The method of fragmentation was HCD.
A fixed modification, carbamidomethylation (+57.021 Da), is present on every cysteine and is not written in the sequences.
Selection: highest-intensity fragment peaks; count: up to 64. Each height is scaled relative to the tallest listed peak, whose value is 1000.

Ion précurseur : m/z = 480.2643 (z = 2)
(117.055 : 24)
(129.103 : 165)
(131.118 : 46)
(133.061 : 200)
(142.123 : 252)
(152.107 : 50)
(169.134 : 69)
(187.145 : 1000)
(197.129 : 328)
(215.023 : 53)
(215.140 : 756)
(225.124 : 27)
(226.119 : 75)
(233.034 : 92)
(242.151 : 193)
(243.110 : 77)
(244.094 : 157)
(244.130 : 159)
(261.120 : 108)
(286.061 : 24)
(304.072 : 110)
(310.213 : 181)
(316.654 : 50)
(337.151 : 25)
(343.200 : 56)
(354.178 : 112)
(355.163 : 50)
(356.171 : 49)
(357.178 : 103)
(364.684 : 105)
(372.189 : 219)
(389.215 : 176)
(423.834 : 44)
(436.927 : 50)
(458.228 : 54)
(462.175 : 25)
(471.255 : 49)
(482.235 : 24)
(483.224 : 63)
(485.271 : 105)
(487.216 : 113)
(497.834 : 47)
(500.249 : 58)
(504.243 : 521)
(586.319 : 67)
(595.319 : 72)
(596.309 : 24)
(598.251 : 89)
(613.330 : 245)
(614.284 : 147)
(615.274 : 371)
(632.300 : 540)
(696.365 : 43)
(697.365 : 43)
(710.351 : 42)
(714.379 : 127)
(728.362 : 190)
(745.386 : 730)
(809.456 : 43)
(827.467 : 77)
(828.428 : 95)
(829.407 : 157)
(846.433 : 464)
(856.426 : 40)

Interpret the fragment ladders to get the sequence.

Neutral precursor mass: 958.514 Da, from m/z 480.2643 at charge 2+.

Reading from the C-terminal end, the y series starts at water plus a proton (19.018):
y1 133.061: +114.043 = N
y2 261.120: +128.059 = Q
y3 389.215: +128.095 = K
y4 504.243: +115.028 = D
y5 632.300: +128.057 = Q
y6 745.386: +113.086 = L/I
y7 846.433: +101.047 = T
Step from the last y ion to MH+: 113.09 = L/I

b series, read from the N-terminus, beginning at a proton (1.007):
b2 215.140: +214.133 = a mass that would fit L/I + T
b 827.467: +612.327 = residues left unassigned
MH+ minus water minus the last b ion: 114.04 = N

Sequence matched: ITLQDKQN (theoretical mass 958.508 Da). The ladders do not distinguish L from I.

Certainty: 0.99
What each peak is: 133.06 y1 +N; 261.12 y2 +Q; 389.22 y3 +K; 504.24 y4 +D; 632.30 y5 +Q; 316.65 y5^2+; 745.39 y6 +L; 846.43 y7 +T; 215.14 b2 +IT; 827.47 b7; 243.11 y2-H2O; 244.09 y2-NH3; 372.19 y3-NH3; 487.22 y4-NH3; 615.27 y5-NH3; 728.36 y6-NH3; 364.68 y6-NH3^2+; 828.43 y7-H2O; 829.41 y7-NH3; 197.13 b2-H2O; 310.21 b3-H2O; 809.46 b7-H2O; 187.15 a2; 471.26 prec-H2O^2+; 242.15 int LQ; 244.13 int DK; 343.20 int TLQ; 357.18 int LQD; 458.23 int TLQD; 485.27 int LQDK; 500.25 int QDKQ